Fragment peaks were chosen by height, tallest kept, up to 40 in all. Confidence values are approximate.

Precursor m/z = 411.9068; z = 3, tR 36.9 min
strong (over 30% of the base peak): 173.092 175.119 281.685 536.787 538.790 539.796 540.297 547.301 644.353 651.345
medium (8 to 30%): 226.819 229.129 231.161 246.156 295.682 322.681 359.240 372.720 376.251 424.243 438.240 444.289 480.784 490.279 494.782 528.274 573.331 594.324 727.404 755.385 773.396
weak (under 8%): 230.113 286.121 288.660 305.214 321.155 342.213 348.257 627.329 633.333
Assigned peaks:
175.119 y1 +R
246.156 y2 +A
359.240 y3 +L
490.279 y4 +M
547.301 y5 +G
644.353 y6 +P
322.681 y6²⁺
773.396 y7 +E
231.161 b1²⁺ +[+304.2071]-R
295.682 b2²⁺ +E
372.720 b4²⁺ +PG
438.240 b5²⁺ +M
494.782 b6²⁺ +L
229.129 y2-NH3
342.213 y3-NH3
627.329 y6-NH3
755.385 y7-H2O
573.331 b2-NH3
727.404 b4-NH3
286.121 PGM internal
305.214 tag ion
Interpretation: [+304.2071]-REPGMLAR (confident, 99%)
PTMs: a TMTpro tag on the N-terminus; Calculated monoisotopic mass: 1232.6984 Da; Precursor error: +0.1 ppm; Neutral mass: 1232.699 Da; Order not shown by the fragments: none

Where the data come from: The enzyme used for digestion was trypsin. Source instrument: Orbitrap Fusion Lumos.